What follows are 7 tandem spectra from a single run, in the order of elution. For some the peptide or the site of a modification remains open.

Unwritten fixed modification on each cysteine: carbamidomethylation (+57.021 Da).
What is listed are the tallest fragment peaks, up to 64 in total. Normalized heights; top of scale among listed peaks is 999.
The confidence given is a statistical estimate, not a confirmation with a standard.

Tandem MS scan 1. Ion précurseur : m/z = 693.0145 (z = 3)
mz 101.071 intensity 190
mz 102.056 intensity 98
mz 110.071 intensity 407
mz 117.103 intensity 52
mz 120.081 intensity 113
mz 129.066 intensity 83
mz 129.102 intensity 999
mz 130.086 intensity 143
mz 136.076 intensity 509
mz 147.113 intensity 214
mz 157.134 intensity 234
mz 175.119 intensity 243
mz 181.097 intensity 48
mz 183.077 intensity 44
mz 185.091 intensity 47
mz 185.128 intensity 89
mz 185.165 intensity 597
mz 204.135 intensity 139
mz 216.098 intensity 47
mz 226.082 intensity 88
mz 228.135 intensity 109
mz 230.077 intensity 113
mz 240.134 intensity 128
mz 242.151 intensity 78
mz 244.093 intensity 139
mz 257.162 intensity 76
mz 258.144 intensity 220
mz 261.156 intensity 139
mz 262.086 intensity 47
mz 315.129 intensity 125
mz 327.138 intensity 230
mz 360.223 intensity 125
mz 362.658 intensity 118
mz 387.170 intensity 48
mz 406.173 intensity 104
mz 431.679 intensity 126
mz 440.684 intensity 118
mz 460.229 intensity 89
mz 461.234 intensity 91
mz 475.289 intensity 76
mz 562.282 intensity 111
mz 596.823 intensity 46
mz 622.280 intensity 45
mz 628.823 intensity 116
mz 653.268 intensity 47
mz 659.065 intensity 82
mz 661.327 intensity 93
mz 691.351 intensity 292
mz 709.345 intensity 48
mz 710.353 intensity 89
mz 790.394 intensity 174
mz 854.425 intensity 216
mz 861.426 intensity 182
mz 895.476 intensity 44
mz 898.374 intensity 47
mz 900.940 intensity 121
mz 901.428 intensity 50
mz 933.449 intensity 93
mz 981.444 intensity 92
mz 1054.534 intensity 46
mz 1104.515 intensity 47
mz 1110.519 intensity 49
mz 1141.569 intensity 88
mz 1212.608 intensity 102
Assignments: 102.056 imm E, 110.071 imm H, 129.102 y1-H2O, 130.086 y1-NH3, 136.076 imm Y, 147.113 y1, 185.165 a2, 387.170 int PM[+15.9949]AA, 475.289 y4, 562.282 y10-H2O 2+, 653.268 int PM[+15.9949]AAHE, 691.351 y6, 854.425 y7, 1054.534 y9, 1110.519 b11, 1141.569 y10, 1212.608 y11
Best match: LVPM[+15.9949]AAHEASSLYSEEKAK
Estimated probability: 0.90

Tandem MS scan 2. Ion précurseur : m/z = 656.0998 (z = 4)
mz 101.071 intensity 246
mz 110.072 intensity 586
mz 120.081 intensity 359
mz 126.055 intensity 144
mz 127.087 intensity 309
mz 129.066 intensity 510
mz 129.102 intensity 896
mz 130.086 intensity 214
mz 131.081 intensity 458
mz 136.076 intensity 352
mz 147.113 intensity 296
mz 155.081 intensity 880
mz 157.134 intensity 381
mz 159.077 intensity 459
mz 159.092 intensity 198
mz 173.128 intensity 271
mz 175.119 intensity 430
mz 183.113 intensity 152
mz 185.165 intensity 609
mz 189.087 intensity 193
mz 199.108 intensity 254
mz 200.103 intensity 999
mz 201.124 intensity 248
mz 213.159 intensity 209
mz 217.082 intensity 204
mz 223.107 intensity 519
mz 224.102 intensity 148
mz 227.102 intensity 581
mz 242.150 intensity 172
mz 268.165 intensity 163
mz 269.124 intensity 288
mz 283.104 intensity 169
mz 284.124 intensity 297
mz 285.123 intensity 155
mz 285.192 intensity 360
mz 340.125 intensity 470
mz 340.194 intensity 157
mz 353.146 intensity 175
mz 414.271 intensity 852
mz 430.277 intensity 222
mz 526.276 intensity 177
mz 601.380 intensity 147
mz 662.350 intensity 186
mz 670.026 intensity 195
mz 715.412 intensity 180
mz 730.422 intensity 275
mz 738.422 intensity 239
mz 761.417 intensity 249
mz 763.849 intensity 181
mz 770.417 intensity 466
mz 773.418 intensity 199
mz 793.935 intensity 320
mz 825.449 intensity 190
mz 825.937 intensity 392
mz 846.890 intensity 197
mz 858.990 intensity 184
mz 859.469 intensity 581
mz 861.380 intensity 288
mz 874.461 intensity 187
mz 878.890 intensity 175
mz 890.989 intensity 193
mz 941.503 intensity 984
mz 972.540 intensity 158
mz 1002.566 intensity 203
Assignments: 101.071 a2, 110.072 imm H, 129.066 b2, 129.102 y1-H2O, 130.086 y1-NH3, 147.113 y1, 200.103 b3, 242.150 int GAI, 268.165 int PGI, 284.124 int GPE, 414.271 y4, 662.350 y6, 738.422 y15-CH4SO 2+, 761.417 y7, 770.417 y15 2+, 825.449 y16-H2O 2+, 825.937 y16-NH3 2+, 858.990 y17-CH4SO 2+, 874.461 precursor 3+, 890.989 y17 2+, 1002.566 y9
Best match: AGAISASGPELQGAGHSKLQVTM[+15.9949]PGIK
Estimated probability: 0.90

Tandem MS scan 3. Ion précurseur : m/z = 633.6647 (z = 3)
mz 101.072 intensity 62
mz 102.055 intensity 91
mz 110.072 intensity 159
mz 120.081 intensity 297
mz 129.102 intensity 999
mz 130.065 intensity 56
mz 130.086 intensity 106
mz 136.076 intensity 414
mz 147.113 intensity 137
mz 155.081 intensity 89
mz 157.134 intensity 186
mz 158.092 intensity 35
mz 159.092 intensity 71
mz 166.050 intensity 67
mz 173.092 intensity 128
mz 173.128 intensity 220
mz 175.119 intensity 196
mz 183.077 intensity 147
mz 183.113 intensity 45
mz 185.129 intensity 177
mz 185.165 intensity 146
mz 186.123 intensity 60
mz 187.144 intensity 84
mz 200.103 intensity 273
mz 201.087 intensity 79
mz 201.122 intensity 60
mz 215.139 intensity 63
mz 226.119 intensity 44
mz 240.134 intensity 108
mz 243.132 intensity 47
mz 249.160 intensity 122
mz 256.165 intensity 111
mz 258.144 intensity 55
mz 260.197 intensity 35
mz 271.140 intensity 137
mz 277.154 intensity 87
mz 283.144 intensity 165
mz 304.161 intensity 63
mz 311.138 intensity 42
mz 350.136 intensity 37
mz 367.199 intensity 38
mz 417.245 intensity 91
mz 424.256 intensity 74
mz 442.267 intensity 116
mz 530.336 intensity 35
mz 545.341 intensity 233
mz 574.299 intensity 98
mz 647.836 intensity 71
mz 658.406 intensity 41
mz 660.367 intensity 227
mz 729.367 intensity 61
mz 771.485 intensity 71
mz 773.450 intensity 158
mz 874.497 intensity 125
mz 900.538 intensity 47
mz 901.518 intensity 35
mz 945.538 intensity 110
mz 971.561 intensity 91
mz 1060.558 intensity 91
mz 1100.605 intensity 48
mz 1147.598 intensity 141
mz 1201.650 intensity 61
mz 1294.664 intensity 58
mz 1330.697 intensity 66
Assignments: 102.055 imm E, 120.081 imm F, 136.076 imm Y, 158.092 y1-NH3, 173.092 a2, 175.119 y1, 183.077 b2-H2O, 201.087 b2, 304.161 y2, 350.136 int FSD, 417.245 y3, 424.256 b4-H2O, 442.267 b4, 545.341 y4, 574.299 y10 2+, 647.836 y11 2+, 660.367 y5, 729.367 y12 2+, 773.450 y6, 874.497 y7, 945.538 y8, 1060.558 y9, 1147.598 y10, 1294.664 y11
Best match: AEKLYFSDATLDKIER
Estimated probability: 0.99
Likely co-fragmented peptide: AQALAIETEAELQRVQK/3 at m/z 633.35, with 147.113 y1, 200.103 b2, 271.140 b3, 771.485 y6, 971.561 y8, 1100.605 y9, 1201.650 y10, 1330.697 y11

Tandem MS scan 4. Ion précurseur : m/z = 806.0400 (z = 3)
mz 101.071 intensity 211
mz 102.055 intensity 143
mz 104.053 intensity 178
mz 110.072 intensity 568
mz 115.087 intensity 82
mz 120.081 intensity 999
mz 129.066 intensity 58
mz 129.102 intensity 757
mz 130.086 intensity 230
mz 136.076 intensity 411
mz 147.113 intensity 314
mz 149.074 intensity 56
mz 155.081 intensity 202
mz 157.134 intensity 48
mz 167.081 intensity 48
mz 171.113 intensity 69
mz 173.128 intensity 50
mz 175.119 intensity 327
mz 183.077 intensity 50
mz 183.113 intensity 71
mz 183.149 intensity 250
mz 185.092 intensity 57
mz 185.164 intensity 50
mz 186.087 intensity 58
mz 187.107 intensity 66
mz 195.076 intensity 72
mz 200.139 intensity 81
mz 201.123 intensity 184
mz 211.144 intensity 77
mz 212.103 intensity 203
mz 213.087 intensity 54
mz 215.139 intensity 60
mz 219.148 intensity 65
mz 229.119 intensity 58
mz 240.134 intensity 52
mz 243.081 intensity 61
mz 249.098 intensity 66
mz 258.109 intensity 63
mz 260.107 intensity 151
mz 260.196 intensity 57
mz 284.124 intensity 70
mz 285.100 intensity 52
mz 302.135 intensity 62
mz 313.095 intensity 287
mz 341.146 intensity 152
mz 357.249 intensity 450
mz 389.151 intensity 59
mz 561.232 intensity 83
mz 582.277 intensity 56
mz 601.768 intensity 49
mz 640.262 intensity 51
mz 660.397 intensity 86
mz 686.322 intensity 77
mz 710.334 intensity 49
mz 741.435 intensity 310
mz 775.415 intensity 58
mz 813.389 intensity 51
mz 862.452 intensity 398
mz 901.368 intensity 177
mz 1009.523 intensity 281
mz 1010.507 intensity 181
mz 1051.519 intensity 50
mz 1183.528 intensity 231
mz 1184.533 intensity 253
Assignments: 101.071 imm Q, 102.055 imm E, 104.053 imm M, 120.081 imm F, 129.102 y1-H2O, 130.086 y1-NH3, 147.113 y1, 260.196 y2, 284.124 int VSD-H2O, 302.135 int VSD, 357.249 y3, 660.397 y6, 775.415 y7, 862.452 y8, 1009.523 y9
Best match: [+42.0106]-MQEAM[+15.9949]TQEVSDVFSDTTTPIK
Estimated probability: 0.75
Close rivals: [+42.0106]-M[+15.9949]QEAMTQEVSDVFSDTTTPIK - 0.15
The fragments leave the site open.

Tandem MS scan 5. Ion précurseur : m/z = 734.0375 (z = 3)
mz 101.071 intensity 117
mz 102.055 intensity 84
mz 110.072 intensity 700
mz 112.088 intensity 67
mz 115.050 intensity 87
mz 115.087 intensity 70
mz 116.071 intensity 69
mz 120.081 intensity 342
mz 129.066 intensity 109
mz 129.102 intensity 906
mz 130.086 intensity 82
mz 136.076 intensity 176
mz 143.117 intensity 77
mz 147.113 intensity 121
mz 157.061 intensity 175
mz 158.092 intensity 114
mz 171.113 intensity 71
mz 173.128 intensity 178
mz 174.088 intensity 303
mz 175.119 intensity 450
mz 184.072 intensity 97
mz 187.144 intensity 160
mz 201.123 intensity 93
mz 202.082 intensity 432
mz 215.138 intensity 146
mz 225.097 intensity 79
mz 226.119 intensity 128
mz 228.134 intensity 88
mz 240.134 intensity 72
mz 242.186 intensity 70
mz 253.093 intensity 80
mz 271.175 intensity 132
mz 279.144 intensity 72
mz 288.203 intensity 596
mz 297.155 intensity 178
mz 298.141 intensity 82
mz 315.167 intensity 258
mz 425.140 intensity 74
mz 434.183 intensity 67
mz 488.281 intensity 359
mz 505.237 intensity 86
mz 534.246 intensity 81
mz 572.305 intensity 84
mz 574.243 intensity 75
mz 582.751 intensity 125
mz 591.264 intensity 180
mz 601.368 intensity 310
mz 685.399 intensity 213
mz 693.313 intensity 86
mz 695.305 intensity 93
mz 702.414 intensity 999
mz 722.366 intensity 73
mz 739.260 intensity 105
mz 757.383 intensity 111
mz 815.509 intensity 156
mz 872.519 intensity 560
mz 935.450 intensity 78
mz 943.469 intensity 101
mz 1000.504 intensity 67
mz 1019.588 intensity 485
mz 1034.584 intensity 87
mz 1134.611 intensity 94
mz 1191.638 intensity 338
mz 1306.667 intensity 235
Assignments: 102.055 imm E, 110.072 imm H, 112.088 imm R-NH3, 120.081 imm F, 143.117 int GI-CO, 158.092 y1-NH3, 171.113 int GI, 173.128 int SL-CO, 174.088 a2, 175.119 y1, 184.072 b2-H2O, 187.144 int IT-CO, 201.123 int SL, 202.082 b2, 215.138 int IT, 225.097 int HD-CO, 242.186 int LK, 253.093 int HD, 271.175 y2-NH3, 288.203 y2, 297.155 b3-H2O, 298.141 b3-NH3, 315.167 b3, 425.140 int HDGD, 488.281 y4, 505.237 b9 2+, 572.305 b5, 582.751 b11-NH3 2+, 591.264 b11 2+, 601.368 y5, 693.313 b13 2+, 702.414 y6, 722.366 y13 2+, 757.383 b7, 872.519 y8, 943.469 y17 2+, 1019.588 y9, 1134.611 y10, 1191.638 y11, 1306.667 y12
Best match: NSLKEANHDGDFGITLAELR
Estimated probability: 0.99

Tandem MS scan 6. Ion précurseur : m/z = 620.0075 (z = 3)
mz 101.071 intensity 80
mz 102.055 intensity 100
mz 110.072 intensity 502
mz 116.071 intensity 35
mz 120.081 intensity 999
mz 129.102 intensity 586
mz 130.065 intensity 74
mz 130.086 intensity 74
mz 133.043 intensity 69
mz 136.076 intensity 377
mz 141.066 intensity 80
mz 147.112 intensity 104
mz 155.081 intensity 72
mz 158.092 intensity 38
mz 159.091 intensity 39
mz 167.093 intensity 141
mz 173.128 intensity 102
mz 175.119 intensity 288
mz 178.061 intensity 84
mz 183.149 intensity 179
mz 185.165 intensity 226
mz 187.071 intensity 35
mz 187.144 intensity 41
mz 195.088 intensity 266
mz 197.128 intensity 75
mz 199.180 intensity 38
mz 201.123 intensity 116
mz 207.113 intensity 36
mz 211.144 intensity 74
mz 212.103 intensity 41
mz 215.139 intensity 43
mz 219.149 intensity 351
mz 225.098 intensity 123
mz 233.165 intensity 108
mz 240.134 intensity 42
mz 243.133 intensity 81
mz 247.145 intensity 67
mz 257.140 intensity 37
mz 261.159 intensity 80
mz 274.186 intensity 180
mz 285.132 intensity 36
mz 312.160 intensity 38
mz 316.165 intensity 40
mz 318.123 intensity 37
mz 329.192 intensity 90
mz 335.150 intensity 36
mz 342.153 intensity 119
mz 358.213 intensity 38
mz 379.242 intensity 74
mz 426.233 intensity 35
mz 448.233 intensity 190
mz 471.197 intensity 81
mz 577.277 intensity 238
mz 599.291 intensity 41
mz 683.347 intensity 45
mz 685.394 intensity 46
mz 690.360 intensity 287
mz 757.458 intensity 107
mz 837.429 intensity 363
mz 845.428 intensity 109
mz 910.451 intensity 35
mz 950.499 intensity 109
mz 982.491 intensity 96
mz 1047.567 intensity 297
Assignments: 102.055 imm E, 110.072 imm H, 120.081 imm F, 133.043 imm C(cam), 158.092 y1-NH3, 167.093 int GH-CO, 175.119 y1, 183.149 int PL-CO, 185.165 a2, 195.088 int GH, 211.144 int PL, 215.139 int LE-CO, 233.165 int LF-CO, 243.133 int LE, 257.140 int HF-CO, 261.159 int LF, 285.132 int HF, 318.123 y2-NH3, 335.150 y2, 342.153 int GHF, 358.213 int PLF, 448.233 y3, 471.197 int GHFE, 577.277 y4, 683.347 b6, 690.360 y5, 837.429 y6, 1047.567 y8
Best match: VLGHFEKPLFLELCR
Estimated probability: 0.99

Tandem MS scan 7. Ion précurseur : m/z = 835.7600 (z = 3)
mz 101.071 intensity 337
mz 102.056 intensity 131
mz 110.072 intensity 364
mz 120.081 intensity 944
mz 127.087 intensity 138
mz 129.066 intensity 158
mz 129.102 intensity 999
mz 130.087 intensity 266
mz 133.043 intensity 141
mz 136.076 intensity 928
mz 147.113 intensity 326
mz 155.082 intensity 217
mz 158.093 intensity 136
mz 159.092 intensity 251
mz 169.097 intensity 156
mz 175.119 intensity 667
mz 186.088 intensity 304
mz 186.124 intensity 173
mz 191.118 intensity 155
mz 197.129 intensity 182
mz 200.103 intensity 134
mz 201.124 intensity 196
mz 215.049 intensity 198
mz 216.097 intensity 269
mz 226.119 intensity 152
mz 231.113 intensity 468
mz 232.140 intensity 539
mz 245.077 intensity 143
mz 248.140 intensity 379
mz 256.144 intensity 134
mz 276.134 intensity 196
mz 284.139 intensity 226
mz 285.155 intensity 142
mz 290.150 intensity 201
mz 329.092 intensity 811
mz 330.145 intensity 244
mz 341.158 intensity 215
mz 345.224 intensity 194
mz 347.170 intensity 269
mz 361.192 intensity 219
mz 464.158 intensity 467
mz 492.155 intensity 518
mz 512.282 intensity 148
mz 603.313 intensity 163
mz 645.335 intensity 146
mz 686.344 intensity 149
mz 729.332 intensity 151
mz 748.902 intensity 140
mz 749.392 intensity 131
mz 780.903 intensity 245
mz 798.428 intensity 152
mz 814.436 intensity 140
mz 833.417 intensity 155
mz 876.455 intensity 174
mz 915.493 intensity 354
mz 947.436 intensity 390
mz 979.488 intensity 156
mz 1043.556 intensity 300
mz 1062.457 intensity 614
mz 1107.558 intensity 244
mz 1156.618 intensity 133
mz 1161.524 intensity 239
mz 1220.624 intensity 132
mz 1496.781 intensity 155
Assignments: 101.071 a1, 102.056 imm E, 120.081 imm F, 158.093 y1-NH3, 159.092 imm W, 175.119 y1, 232.140 y2, 248.140 a2, 276.134 b2, 285.155 int ANV, 330.145 b3-NH3, 341.158 int GPW, 345.224 y3, 347.170 b3, 603.313 y5, 686.344 y6-CH4SO, 729.332 b7-H2O, 748.902 y13-CH4SO 2+, 780.903 y13 2+, 915.493 y8-CH4SO, 979.488 y8, 1043.556 y9-CH4SO, 1107.558 y9, 1220.624 y10, 1496.781 y13-CH4SO
Best match: QFASQANVVGPWIQTKM[+15.9949]EEIGR
Estimated probability: 0.90

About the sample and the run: Sample: Homo sapiens. Experimental condition: material: primary fibroblasts; treatment: interleukin 1-beta; extract: cytoplasmic fraction; method: Q Exactive, data-dependent, label-free. Peptides were generated by digestion with trypsin. Ions fragmented via HCD.